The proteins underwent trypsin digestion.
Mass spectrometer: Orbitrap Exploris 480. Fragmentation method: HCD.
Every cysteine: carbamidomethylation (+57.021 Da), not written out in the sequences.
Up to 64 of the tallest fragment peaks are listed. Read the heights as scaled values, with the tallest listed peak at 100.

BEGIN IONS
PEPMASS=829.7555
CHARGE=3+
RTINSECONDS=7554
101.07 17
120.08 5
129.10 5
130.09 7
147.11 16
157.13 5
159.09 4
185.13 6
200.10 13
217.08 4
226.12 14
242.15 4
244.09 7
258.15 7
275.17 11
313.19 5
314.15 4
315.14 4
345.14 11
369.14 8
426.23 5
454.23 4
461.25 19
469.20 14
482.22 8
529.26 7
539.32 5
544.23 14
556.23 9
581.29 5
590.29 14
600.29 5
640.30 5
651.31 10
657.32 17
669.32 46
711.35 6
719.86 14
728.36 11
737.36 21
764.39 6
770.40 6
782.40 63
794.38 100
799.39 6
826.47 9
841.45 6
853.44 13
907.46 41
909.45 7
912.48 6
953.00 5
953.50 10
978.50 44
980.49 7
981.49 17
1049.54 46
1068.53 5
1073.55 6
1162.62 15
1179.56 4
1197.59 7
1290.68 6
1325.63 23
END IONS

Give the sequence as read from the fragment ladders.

Precursor at m/z 829.7555 and 3+, hence neutral mass 2486.245 Da.

y series, read from the C-terminus, beginning at water plus a proton (19.018):
y1 147.11: +128.09 = K
y2 275.17: +128.06 = Q
y3 461.25: +186.08 = W
y4 590.29: +129.04 = E
y5 737.36: +147.07 = F
y6 794.38: +57.02 = G
y7 907.46: +113.08 = L/I
y8 978.50: +71.04 = A
y9 1049.54: +71.04 = A
y10 1162.62: +113.08 = L/I
y11 1290.68: +128.06 = Q
Remainder from the last y ion to MH+: 1196.57 = a stretch of undetermined residues

Take a proton (1.007) as the start and read the b series from the N-terminus:
b? 244.09: +243.08 = a mass that would fit D + Q, or E + N, or G + W
b? 469.20: +225.11 = a mass that would fit P + Q
b? 556.23: +87.03 = S
b? 669.32: +113.09 = L/I
b? 782.40: +113.08 = L/I
b? 853.44: +71.04 = A
b? 981.49: +128.05 = Q
b? 1068.53: +87.04 = S
b? 1325.63: +257.10 = a mass that would fit A + W, or C(+57.02) + P, or E + Q

Between the cleavages of b 1068.53 and y 1290.68, by the precursor mass: 129.05 = E

These singly charged ions give only part of the sequence: [243.08 Da][225.11 Da]SLLAQSEQLAALGFEWQK. Leu and Ile weigh the same, so both are written L.

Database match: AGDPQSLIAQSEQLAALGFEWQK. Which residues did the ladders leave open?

Gap 243.08 -> AGD (243.086)
Gap 225.11 -> PQ (225.111)
Whole peptide: calculated 2486.244 Da, measured 2486.245.

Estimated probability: 99%
Assignments:
147.11  y1
275.17  y2
461.25  y3
590.29  y4
737.36  y5
794.38  y6
907.46  y7
454.23  y7++
978.50  y8
1049.54  y9
1162.62  y10
1290.68  y11
244.09  b3
469.20  b5
556.23  b6
669.32  b7
782.40  b8
853.44  b9
981.49  b10
1068.53  b11
1325.63  b13
129.10  y1-H2O
130.09  y1-NH3
258.15  y2-NH3
651.31  b7-H2O
764.39  b8-H2O
1179.56  b12-H2O
101.07  a2
953.50  a10
157.13  internal-IA-CO
185.13  internal-IA
200.10  internal-AQ
217.08  internal-SE
226.12  internal-PQ
242.15  internal-QL
313.19  internal-IAQ
315.14  internal-WQ
345.14  internal-QSE
426.23  internal-PQSL
539.32  internal-PQSLI
120.08  F immonium
159.09  W immonium